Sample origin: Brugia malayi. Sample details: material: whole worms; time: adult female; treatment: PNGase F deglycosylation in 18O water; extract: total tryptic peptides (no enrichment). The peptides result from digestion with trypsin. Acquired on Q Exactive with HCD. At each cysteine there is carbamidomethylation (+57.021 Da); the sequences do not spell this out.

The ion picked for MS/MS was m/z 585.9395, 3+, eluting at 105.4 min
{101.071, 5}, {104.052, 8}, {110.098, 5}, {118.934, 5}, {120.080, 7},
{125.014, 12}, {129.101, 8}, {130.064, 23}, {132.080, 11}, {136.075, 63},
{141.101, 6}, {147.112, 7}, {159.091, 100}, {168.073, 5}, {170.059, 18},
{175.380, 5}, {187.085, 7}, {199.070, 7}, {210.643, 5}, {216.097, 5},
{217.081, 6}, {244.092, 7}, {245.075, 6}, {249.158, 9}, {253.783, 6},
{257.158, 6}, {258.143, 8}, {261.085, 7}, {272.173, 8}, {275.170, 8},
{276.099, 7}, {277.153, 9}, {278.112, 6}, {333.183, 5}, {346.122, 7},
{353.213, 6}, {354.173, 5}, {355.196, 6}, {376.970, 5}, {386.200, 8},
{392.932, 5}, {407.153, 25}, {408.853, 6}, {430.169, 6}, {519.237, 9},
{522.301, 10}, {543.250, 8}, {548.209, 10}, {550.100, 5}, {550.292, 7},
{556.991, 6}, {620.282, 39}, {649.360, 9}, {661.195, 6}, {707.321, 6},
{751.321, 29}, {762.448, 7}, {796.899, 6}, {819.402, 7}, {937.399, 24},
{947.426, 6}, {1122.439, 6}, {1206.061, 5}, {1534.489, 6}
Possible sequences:
#1 YNEWILWMTDEQK	near certain
Modifications: none
Chemical formula: C81H114N18O24S
Precursor mass error: -0.4 ppm
Bond coverage: 8 of 12
Order not shown by the fragments: Y1-N2, W4-L6, D10-E11
Identified fragments: 101.07 [Q immonium], 104.05 [M immonium], 129.10 [y1-H2O], 136.08 [Y immonium], 147.11 [y1], 159.09 [W immonium], 199.07 [int TD-H2O], 216.10 [int NE-CO], 217.08 [int TD], 244.09 [int NE], 245.08 [int DE], 257.16 [y2-H2O], 258.14 [y2-NH3], 261.09 [b2-NH3], 275.17 [y2], 278.11 [b2], 346.12 [int TDE], 386.20 [y3-H2O], 407.15 [b3], 430.17 [int NEW], 519.24 [y4], 543.25 [int NEWI], 620.28 [y5], 751.32 [y6], 819.40 [b6], 937.40 [y7]